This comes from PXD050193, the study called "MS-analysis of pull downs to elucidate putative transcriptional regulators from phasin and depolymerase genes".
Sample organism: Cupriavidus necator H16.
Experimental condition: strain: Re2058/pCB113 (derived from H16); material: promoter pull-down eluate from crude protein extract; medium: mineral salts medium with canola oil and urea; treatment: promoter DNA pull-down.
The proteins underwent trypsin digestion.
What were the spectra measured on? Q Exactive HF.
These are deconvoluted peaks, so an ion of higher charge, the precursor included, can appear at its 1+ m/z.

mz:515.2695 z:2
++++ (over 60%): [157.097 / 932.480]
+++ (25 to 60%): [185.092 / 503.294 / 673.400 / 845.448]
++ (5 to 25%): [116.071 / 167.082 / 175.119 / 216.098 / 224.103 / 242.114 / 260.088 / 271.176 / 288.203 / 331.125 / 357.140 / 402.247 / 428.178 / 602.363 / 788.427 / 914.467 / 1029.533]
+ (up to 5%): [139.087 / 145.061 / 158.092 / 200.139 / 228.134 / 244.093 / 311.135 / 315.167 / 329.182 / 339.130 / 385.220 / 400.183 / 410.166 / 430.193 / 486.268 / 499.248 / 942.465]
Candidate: PSGDAVTNIR (99%)
Mods: none; Elemental formula: C42H72N14O16; Calculated monoisotopic mass: 1028.5251 Da; Neutral mass: 1028.524 Da
Explained peaks: 175.119 is y1 | 288.203 is y2 | 402.247 is y3 | 503.294 is y4 | 602.363 is y5 | 673.400 is y6 | 788.427 is y7 | 845.448 is y8 | 932.480 is y9 | 185.092 is b2 | 242.114 is b3 | 357.140 is b4 | 428.178 is b5 | 158.092 is y1-NH3 | 271.176 is y2-NH3 | 385.220 is y3-NH3 | 486.268 is y4-NH3 | 914.467 is y9-H2O | 167.082 is b2-H2O | 224.103 is b3-H2O | 339.130 is b4-H2O | 410.166 is b5-H2O | 157.097 is a2 | 400.183 is a5 | 1029.533 is p | 145.061 is internal SG | 200.139 is internal NI-CO | 216.098 is internal TN | 228.134 is internal NI | 244.093 is internal GDA | 260.088 is internal SGD | 315.167 is internal VTN | 329.182 is internal TNI | 331.125 is internal SGDA